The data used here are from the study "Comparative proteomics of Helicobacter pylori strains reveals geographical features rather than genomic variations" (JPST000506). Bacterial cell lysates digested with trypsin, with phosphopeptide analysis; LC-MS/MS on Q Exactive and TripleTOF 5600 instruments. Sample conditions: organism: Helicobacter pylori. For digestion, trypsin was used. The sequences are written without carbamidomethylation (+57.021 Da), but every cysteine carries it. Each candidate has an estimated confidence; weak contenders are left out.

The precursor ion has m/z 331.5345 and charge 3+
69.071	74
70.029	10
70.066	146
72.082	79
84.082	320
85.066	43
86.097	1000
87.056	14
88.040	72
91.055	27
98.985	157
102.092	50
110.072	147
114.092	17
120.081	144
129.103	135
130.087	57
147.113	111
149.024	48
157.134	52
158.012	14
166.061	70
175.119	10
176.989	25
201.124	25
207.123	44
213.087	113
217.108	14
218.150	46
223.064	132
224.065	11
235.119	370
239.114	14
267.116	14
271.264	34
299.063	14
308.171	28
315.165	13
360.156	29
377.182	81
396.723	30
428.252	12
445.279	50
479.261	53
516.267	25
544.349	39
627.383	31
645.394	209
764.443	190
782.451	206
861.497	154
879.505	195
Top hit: IPHTVLNAK
Estimated probability: 99%
Close rivals: -
PTMs: none
Formula: C45H77N13O12
Calculated mass: 991.5815 Da
Bonds covered: 7 of 8
Source protein: Protein translocase subunit SecA (secA, O25475)
Residues: 463-471
Species: Helicobacter pylori
Observed mass: 991.582 Da
Fragment matches:
imm L/I: 86.10
int. PH: 235.12
imm K-NH3: 84.08
y(6): 645.39
y(7): 782.45
y(8): 879.51
y(7)-H2O: 764.44
y(8)-H2O: 861.50
imm H: 110.07
imm P: 70.07
y(1)-H2O: 129.10
y(1): 147.11
imm V: 72.08
y(1)-NH3: 130.09
y(4): 445.28
y(2): 218.15
int. PH-CO: 207.12
y(5): 544.35
y(6)-H2O: 627.38
y(2)-NH3: 201.12
imm N: 87.06
int. HT: 239.11
y(3)-NH3: 315.17
y(4)-NH3: 428.25